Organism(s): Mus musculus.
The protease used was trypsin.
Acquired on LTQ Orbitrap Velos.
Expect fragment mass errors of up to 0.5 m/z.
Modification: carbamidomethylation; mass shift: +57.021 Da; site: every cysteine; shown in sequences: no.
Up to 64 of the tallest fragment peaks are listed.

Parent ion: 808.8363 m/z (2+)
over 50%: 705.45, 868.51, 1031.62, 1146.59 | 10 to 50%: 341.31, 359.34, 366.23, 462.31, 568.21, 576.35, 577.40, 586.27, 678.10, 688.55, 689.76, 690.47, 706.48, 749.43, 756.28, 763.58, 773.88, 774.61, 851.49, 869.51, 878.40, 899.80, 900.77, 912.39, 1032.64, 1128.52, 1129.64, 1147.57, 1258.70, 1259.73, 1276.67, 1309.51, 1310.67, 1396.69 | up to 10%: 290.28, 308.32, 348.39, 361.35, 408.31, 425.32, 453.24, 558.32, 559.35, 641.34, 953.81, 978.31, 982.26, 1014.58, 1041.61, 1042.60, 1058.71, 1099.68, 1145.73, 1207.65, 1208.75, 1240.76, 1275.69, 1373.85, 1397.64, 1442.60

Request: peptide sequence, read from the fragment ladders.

Neutral mass 1615.658 Da (precursor m/z 808.8363, 2+).

y series read C-terminus first; origin at water plus a proton (19.018):
y2 361.35: +342.33 = maybe R + W; order not shown
y3 462.31: +100.96 = T
y4 576.35: +114.04 = N
y5 705.45: +129.10 = E
y6 868.51: +163.06 = Y
y7 1031.62: +163.11 = Y
y8 1146.59: +114.97 = D
y9 1309.51: +162.92 = Y
y10 1396.69: +87.18 = S
Whole peptide (MH+) minus the last y ion: 219.98 = maybe G + Y; order not shown

b series, N-terminal end first, starting from the mass of a proton (1.007):
b(n) 308.32: +307.31 = maybe C(+57.02) + F, or C(+57.02) + M(+15.99); order not shown
b(n) 586.27: +277.95 = maybe D + Y, or F + M, or M + M(+15.99); order not shown
b(n) 749.43: +163.16 = Y
b(n) 912.39: +162.96 = Y
b(n) 1041.61: +129.22 = E
b(n) 1442.60: +400.99 = unidentified residues
Subtracting water and the last b ion from MH+: 156.05 = R

The complement of y 361.35 lies 186.28 from b 1442.60: W

What the steps support is (219.98 Da)SYDYYENTWR; they leave the rest open.

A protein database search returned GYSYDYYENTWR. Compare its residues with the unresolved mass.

Gap 219.98 -> GY (220.085)
The peptide's calculated mass is 1615.658 Da.

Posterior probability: 0.99
Ions assigned: {"868.51": "y6", "705.45": "y5", "1031.62": "y7", "1146.59": "y8", "869.51": "y6 iso1", "576.35": "y4", "1032.64": "y7 iso1", "1147.57": "y8 iso1", "706.48": "y5 iso1", "568.21": "b5-H2O", "1309.51": "y9", "749.43": "b6", "1310.67": "y9 iso1", "912.39": "b7", "1396.69": "y10", "462.31": "y3", "586.27": "b5", "851.49": "y6-NH3", "577.40": "y4 iso1", "1014.58": "y7-NH3", "558.32": "a5", "361.35": "y2", "1397.64": "y10 iso1", "1041.61": "b8", "453.24": "b4-H2O", "308.32": "b3", "290.28": "b3-H2O", "1442.60": "b11"}